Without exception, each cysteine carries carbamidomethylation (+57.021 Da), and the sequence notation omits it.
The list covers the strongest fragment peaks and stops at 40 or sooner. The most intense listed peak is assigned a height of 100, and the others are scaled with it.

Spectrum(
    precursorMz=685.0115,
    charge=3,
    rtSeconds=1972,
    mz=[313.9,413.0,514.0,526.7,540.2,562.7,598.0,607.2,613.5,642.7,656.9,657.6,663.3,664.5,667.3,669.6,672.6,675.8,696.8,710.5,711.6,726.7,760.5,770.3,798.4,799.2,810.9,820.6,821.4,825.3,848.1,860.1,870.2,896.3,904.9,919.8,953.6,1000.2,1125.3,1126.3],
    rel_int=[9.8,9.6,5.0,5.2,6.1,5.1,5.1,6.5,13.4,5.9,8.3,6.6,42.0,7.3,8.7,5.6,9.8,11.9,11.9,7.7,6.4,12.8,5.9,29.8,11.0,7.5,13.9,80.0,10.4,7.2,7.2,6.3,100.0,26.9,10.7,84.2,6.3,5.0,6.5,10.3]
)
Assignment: DVVVTFPEDYQAEDLKGK (90%)
Formula: C92H141N21O32 | Monoisotopic mass: 2052.0052 Da | Mass error: +3.7 ppm | Matched intensity: 49% | Bonds covered: 6 of 17 | Residues the ladder does not order: D1-V2, P7-Q11, A12-K18
Explained peaks: {"y12(2+)": 696.8, "y7": 760.5, "y13(2+)": 770.3, "y14(2+)": 820.6, "y15(2+)": 870.2, "y16(2+)": 919.8}

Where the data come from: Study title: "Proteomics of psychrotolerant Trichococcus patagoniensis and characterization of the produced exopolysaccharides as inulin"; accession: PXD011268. organism=Trichococcus patagoniensis. Cleaved with trypsin. For these measurements the instrument was LTQ Orbitrap and fragmentation was done by CID. Low-resolution MS/MS; allow 0.5 m/z on fragment masses.